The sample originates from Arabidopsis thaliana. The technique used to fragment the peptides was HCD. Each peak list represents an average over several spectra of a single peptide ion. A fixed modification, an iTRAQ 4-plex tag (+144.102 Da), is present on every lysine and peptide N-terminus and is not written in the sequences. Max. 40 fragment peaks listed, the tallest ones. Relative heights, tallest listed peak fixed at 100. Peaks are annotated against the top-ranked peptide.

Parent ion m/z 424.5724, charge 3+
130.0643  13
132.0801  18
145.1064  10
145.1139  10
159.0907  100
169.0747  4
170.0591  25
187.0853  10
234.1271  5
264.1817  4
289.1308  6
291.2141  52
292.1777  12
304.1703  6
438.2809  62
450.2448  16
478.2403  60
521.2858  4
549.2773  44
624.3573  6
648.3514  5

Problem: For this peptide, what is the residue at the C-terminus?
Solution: Lysine [K].

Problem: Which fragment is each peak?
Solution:
291.2141  y1 +K
438.2809  y2 +F
624.3573  y3 +W
292.1777  b1 +F
478.2403  b3 +GE
549.2773  b4 +A
648.3514  b5 +V
304.1703  y3-NH3(2+)
264.1817  a1
450.2448  a3
521.2858  a4
159.0907  immonium W
145.1064  cleaved tag

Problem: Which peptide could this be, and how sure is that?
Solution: FGEAVWFK
Certainty: secure, 99%
Alternatives: nothing close

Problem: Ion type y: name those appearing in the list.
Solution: y1, y2 and y3.

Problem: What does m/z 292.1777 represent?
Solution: m/z 292.1777 is labelled b1, which refers to the first residue (F), charge 1+.